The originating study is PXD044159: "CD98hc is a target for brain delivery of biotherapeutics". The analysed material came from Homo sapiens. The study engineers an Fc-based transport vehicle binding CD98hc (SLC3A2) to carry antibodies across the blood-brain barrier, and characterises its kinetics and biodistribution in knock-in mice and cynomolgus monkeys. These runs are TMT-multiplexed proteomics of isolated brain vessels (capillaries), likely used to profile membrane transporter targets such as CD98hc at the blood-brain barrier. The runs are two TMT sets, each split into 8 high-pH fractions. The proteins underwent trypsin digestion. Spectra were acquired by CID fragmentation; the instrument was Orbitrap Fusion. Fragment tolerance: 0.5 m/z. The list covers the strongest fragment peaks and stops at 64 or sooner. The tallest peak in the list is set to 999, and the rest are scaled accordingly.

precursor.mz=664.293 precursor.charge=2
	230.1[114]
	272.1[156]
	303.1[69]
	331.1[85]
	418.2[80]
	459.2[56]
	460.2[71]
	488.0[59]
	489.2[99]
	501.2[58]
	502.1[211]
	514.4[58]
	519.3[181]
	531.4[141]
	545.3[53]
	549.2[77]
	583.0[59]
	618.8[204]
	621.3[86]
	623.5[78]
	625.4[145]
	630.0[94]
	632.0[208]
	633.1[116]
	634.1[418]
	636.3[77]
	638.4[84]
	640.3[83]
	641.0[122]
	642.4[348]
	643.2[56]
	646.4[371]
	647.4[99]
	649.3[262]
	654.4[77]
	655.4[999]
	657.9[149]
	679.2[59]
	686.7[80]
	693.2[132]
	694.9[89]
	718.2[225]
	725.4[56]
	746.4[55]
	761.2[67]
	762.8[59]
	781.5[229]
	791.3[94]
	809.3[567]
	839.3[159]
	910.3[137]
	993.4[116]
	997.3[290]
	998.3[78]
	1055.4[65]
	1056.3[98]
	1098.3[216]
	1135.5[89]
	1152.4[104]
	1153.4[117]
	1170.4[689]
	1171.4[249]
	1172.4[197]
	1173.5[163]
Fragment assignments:
| m/z | ion |
|---|---|
| 519.3 | y4 |
| 679.2 | y5 +C(cam) |
| 839.3 | y6 +C(cam) |
| 910.3 | y7 +A |
| 997.3 | y8 +S |
| 331.1 | b1 +(tmt)-T |
| 418.2 | b2 +S |
| 489.2 | b3 +A |
| 649.3 | b4 +C(cam) |
| 809.3 | b5 +C(cam) |
| 993.4 | b7 +PS |
| 1153.4 | b8 +C(cam) |
| 501.2 | y4-H2O |
| 791.3 | b5-H2O |
| 1135.5 | b8-H2O |
| 303.1 | a1 |
| 621.3 | a4 |
| 655.4 | parent-H2O^2 |
| 998.3 | y8+i |
Top candidate: (tmt)-TSAC(cam)C(cam)PSC(cam)R [very strong, 99%]
Modified residues: a TMT 6/10/11-plex tag on the N-terminus, carbamidomethylation on C4, carbamidomethylation on C5 and carbamidomethylation on C8
Calculated monoisotopic mass: 1326.5682 Da
Bond coverage: 7 of 8
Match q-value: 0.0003
Protein match: von Willebrand factor (VWF, P04275)
Protein positions: 2567-2575
Species: Homo sapiens
Neutral mass: 1326.571 Da